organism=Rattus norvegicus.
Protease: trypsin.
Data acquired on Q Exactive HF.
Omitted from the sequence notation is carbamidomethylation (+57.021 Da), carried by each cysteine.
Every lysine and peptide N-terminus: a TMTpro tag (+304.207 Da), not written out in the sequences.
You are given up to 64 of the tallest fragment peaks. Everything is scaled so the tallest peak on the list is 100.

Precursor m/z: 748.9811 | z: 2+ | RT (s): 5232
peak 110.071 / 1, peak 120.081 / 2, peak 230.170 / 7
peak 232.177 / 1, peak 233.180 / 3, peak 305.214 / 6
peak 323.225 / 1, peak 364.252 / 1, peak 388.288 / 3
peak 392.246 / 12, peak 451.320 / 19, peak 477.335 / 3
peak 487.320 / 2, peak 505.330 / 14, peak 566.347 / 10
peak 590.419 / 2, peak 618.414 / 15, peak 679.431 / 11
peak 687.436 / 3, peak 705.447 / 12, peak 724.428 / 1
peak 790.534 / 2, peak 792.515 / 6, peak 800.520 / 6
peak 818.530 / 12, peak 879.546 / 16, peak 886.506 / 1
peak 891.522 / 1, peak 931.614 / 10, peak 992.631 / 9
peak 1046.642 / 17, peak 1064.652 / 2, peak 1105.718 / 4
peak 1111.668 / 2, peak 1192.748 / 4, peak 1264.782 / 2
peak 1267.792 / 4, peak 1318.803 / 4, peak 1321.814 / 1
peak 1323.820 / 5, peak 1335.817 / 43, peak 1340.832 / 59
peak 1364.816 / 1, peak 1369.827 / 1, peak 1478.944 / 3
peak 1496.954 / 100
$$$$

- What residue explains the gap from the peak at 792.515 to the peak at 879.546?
  Peak-to-peak difference 87.031; matches serine (S), residue mass 87.032.

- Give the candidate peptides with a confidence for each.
  SIISLLDK (confidence 99%)

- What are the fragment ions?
    305.214 cleaved tag
  364.252 a1
  392.246 b1
  451.320 y1
  477.335 a2
  487.320 b2-18
  505.330 b2
  566.347 y2
  590.419 a3
  618.414 b3
  679.431 y3
  687.436 b4-18
  705.447 b4
  790.534 a5
  792.515 y4
  800.520 b5-18
  818.530 b5
  879.546 y5
  931.614 b6
  992.631 y6
  1046.642 b7
  1105.718 y7
  1496.954 p

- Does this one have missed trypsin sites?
  No missed cleavages.

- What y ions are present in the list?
  y1, y2, y3, y4, y5, y6 and y7.

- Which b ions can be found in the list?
  b1, b2, b3, b4, b5, b6 and b7.